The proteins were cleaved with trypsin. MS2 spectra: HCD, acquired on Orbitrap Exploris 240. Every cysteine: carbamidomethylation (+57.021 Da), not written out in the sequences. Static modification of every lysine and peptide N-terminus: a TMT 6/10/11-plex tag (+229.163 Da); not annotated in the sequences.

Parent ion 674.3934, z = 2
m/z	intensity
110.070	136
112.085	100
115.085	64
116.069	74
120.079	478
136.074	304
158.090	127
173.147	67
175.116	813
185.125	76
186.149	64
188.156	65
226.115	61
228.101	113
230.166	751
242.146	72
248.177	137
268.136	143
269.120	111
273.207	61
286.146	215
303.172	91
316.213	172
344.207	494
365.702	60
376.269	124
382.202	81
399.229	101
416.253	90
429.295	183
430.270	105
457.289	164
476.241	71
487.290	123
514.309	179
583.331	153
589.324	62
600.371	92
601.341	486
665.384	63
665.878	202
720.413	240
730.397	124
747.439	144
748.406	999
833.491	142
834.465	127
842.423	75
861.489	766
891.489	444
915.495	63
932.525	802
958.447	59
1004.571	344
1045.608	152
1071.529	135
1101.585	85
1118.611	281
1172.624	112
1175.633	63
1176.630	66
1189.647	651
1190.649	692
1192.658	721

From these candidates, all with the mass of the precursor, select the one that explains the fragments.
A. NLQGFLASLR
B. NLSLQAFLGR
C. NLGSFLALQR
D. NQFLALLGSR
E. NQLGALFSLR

C: NLGSFLALQR.

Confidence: 0.99
Peak labels:
175.12  y(1)
303.17  y(2)
416.25  y(3)
487.29  y(4)
600.37  y(5)
747.44  y(6)
834.47  y(7)
891.49  y(8)
1004.57  y(9)
344.21  b(1)
457.29  b(2)
514.31  b(3)
601.34  b(4)
748.41  b(5)
861.49  b(6)
932.53  b(7)
1045.61  b(8)
158.09  y(1)-NH3
286.15  y(2)-NH3
399.23  y(3)-NH3
583.33  b(4)-H2O
730.40  b(5)-H2O
915.50  b(7)-NH3
316.21  a(1)
429.30  a(2)
720.41  a(5)
833.49  a(6)
665.38  parent-H2O²⁺
665.88  parent-NH3²⁺
185.13  int. LA
242.15  int. LQ
112.09  Imm-R-NH3
120.08  Imm-F
230.17  whole tag